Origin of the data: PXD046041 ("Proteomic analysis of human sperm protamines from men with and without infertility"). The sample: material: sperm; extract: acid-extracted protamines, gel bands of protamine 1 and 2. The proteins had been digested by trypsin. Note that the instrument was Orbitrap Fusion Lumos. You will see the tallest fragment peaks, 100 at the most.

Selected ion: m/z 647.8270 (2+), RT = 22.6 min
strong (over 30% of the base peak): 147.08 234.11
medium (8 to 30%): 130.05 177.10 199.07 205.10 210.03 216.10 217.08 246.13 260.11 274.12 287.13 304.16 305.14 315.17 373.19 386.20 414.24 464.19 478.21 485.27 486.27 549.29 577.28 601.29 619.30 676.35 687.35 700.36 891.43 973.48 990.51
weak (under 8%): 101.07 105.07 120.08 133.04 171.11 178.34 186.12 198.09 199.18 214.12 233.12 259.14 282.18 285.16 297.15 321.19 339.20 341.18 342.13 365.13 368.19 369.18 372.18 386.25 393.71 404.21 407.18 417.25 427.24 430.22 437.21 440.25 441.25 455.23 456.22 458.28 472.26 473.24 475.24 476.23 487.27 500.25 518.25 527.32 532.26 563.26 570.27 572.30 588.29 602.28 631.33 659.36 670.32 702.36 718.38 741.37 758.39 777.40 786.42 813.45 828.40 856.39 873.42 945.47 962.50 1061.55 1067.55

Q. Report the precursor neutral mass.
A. Taking the proton mass 1.00728 off the m/z and then multiplying by 2 gives 1293.639 Da.

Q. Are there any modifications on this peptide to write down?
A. Yes, namely carbamidomethylation on C4.

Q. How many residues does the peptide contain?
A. 12 amino acid residues.

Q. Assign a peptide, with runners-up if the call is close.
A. GFVC[+57.0215]IVTNVASQ (prob. 99%)

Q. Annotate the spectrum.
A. y1 at 147.08, y2 at 234.11, y3 at 305.14, y4 at 404.21, y5 at 518.25, y6 at 619.30, y7 at 718.38, b2 at 205.10, b3 at 304.16, b4 at 464.19, b5 at 577.28, b6 at 676.35, b7 at 777.40, b8 at 891.43, b9 at 990.51, b10 at 1061.55, y1-NH3 at 130.05, y2-H2O at 216.10, y2-NH3 at 217.08, y3-H2O at 287.13, y4-H2O at 386.20, y5-H2O at 500.25, y6-H2O at 601.29, y6-NH3 at 602.28, y7-H2O at 700.36, y8-H2O at 813.45, b8-H2O at 873.42, b9-NH3 at 973.48, a2 at 177.10, a5 at 549.29, internal VA at 171.11, internal NV-CO at 186.12, internal NV at 214.12, internal C[+57.0215]I-CO at 246.13, internal VC[+57.0215] at 260.11, internal C[+57.0215]I at 274.12, internal NVA at 285.16, internal VTN-H2O at 297.15, internal VTN at 315.17, internal VC[+57.0215]I at 373.19, internal FVC[+57.0215] at 407.18, internal VTNV at 414.24, internal VC[+57.0215]IV at 472.26, Imm-Q at 101.07, Imm-F at 120.08, Imm-C(cam) at 133.04

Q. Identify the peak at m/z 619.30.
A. You are looking at y6 at m/z 619.30, which corresponds to the last 6 residues (TNVASQ), charge 1+.